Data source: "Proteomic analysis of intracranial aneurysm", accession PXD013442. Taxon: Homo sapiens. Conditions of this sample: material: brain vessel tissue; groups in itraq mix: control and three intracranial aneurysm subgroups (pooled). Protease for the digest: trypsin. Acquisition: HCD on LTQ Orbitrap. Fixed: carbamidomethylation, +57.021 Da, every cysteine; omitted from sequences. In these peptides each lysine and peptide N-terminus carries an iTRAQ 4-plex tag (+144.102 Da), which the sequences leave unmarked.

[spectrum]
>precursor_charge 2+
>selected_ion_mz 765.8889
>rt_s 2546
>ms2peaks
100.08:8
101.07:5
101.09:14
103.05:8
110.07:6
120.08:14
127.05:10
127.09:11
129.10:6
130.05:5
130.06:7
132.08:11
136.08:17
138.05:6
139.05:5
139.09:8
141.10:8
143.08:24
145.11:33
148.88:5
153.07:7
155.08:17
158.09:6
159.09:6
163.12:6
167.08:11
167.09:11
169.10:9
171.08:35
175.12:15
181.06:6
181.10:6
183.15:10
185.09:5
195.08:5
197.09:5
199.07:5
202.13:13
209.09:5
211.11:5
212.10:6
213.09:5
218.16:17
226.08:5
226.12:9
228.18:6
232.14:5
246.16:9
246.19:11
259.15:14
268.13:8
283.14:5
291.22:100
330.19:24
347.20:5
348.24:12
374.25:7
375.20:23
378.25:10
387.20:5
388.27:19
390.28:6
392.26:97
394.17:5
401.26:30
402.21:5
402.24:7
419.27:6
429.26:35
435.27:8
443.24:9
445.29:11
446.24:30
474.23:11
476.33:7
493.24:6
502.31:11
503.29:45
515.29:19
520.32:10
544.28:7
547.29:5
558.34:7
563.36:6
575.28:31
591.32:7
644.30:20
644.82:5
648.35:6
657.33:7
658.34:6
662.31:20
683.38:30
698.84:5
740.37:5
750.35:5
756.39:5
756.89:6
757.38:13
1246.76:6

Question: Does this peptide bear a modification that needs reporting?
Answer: No, nothing to report.

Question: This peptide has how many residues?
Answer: 10 amino acid residues.

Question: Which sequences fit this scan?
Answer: {"TEAESWYQTK": "very high"}

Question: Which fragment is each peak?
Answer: 291.22 (y1+) | 392.26 (y2+) | 520.32 (y3+) | 683.38 (y4+) | 246.16 (b1+) | 375.20 (b2+) | 446.24 (b3+) | 575.28 (b4+) | 662.31 (b5+) | 374.25 (y2-H2O+) | 502.31 (y3-H2O+) | 503.29 (y3-NH3+) | 644.30 (b5-H2O+) | 218.16 (a1+) | 347.20 (a2+) | 547.29 (a4+) | 756.89 (prec-H2O++) | 101.07 (Imm-Q) | 136.08 (Imm-Y) | 159.09 (Imm-W) | 145.11 (cleaved tag)